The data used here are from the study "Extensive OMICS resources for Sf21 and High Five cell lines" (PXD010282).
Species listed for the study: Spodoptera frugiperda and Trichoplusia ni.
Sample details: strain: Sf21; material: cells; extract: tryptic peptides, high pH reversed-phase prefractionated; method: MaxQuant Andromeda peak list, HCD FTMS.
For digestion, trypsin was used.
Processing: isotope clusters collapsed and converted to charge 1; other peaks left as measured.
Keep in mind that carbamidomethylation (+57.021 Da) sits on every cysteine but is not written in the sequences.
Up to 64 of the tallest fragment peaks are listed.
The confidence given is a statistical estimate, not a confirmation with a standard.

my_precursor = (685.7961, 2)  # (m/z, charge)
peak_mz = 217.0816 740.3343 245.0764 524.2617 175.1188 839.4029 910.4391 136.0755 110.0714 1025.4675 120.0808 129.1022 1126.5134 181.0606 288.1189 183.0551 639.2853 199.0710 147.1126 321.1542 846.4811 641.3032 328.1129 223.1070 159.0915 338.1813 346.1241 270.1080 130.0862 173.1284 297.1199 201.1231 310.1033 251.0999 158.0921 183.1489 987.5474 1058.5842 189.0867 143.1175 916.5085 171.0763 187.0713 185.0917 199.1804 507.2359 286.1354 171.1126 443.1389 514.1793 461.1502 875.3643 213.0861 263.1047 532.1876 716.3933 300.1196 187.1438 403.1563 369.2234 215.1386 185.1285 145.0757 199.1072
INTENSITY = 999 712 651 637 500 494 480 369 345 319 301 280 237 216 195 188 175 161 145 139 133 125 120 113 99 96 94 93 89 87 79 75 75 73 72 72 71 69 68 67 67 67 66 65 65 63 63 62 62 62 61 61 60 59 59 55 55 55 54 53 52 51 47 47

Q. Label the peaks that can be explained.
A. y1+ = 175.1188, y2+ = 338.1813, y3+ = 524.2617, y4+ = 639.2853, y5+ = 740.3343, y6+ = 839.4029, y7+ = 910.4391, y8+ = 1025.4675, y9+ = 1126.5134, b2+ = 245.0764, b3+ = 346.1241, b4+ = 461.1502, b5+ = 532.1876, y1-NH3+ = 158.0921, y2-NH3+ = 321.1542, y3-NH3+ = 507.2359, b3-H2O+ = 328.1129, b4-H2O+ = 443.1389, b5-H2O+ = 514.1793, a2+ = 217.0816, int(AV-CO) = 143.1175, int(AV) = 171.1126, int(VT-CO) = 173.1284, int(DA) = 187.0713, int(VT) = 201.1231, int(TDA-H2O) = 270.1080, int(TDA) = 288.1189, Imm-Y = 136.0755, Imm-W = 159.0915

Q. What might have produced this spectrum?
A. DETDAVTDWYR
Conf.: 0.99